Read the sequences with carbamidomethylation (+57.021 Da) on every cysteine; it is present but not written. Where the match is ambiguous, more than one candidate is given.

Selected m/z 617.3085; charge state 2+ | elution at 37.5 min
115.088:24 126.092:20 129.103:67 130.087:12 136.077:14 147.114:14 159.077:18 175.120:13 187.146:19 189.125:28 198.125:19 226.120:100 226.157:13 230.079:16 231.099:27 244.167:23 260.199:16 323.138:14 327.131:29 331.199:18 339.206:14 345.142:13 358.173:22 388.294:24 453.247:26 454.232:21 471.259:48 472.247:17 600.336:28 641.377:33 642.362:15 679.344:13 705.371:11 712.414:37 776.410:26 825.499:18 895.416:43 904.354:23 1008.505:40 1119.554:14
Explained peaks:
129.103: y1-H2O
130.087: y1-NH3
147.114: y1
198.125: a2
226.120: b2
226.157: y2-H2O
244.167: y2
331.199: y3
339.206: b3
679.344: y6
895.416: y8
1008.505: y9
Putative peptide: PQISESNFSPK
Confidence: high, 90%
Modifications: none; Molecular formula: C54H84N14O19; Calculated mass: 1232.6037 Da; Protein: ADP-ribose pyrophosphatase, mitochondrial (NUDT9, Q9BW91); Precursor neutral mass: 1232.602 Da; Residues the ladder does not order: P1-Q2, S4-E5, S6-F8

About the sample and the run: The sample derives from Homo sapiens. Fragmentation mode: HCD.